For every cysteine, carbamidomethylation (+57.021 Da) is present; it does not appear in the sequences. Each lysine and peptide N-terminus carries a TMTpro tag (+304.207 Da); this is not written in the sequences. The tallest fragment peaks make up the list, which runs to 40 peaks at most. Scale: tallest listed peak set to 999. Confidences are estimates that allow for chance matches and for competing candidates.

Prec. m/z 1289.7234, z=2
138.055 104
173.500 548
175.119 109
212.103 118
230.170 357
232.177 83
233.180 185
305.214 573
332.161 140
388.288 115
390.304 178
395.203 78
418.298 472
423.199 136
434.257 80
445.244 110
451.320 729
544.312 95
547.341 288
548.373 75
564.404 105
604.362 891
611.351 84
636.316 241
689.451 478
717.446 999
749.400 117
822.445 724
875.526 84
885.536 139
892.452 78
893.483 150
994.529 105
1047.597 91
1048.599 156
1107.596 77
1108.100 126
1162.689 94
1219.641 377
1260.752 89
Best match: LEGIPAYIVVPQTAPNCK
Estimated confidence: fairly confident, 90%
Chemical formula: C105[13C]14H194N24[15N]4O32S; Mass error: -6.3 ppm; Bond coverage: 13 of 17; Observed mass: 2577.432 Da
Annotation:
138.055 104 ?
173.500 548 ?
175.119 109 ?
212.103 118 internal-PN
230.170 357 ?
232.177 83 ?
233.180 185 ?
305.214 573 whole tag
332.161 140 internal-PAY
388.288 115 ?
390.304 178 a1
395.203 78 ?
418.298 472 b1
423.199 136 ?
434.257 80 ?
445.244 110 internal-IPAY
451.320 729 y1
544.312 95 internal-PAYIV
547.341 288 b2
548.373 75 ?
564.404 105 ?
604.362 891 b3
611.351 84 y2
636.316 241 ?
689.451 478 a4
717.446 999 b4
749.400 117 ?
822.445 724 y4
875.526 84 ?
885.536 139 b6
892.452 78 ?
893.483 150 y5
994.529 105 y6
1047.597 91 ?
1048.599 156 b7
1107.596 77 ?
1108.100 126 ?
1162.689 94 ?
1219.641 377 y8
1260.752 89 b9

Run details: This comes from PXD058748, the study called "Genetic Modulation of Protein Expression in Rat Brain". Derived from Rattus norvegicus. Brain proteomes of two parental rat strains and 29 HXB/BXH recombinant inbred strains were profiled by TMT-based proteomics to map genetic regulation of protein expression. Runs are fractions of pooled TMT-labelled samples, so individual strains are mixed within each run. Experimental condition: material: whole brain. The proteins underwent trypsin digestion. Acquisition: HCD on Orbitrap Fusion.